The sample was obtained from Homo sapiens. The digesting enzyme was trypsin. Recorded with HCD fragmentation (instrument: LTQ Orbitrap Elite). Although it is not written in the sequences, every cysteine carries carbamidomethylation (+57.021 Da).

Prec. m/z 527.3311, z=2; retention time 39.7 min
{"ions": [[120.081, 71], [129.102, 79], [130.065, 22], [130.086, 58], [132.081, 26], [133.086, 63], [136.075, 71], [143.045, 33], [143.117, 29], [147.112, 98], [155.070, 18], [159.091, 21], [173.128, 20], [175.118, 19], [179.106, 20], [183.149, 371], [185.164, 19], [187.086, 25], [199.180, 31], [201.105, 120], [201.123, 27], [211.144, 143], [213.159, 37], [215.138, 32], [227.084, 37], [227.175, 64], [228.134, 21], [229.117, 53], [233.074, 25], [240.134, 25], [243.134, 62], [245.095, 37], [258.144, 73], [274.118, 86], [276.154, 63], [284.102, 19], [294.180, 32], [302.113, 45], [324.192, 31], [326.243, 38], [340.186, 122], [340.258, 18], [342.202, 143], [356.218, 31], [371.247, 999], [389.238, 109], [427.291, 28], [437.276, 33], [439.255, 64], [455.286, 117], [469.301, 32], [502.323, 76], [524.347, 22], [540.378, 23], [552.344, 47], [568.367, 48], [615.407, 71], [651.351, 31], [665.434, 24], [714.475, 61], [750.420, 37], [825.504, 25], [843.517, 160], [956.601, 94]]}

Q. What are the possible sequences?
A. PLEVLLLEK (confidence 99%)

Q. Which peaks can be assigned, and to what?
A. y1-H2O at 129.102 | y1-NH3 at 130.086 | y1 at 147.112 | a2 at 183.149 | b2 at 211.144 | y2-H2O at 258.144 | y2 at 276.154 | int(LEV-H2O) at 324.192 | int(VLL) at 326.243 | b3 at 340.186 | int(LLL) at 340.258 | int(LEV) at 342.202 | int(LLE) at 356.218 | y3 at 389.238 | b4 at 439.255 | int(LEVL) at 455.286 | int(LLLE) at 469.301 | y4 at 502.323 | a5 at 524.347 | b5 at 552.344 | y5 at 615.407 | y6 at 714.475 | y7-H2O at 825.504 | y7 at 843.517 | y8 at 956.601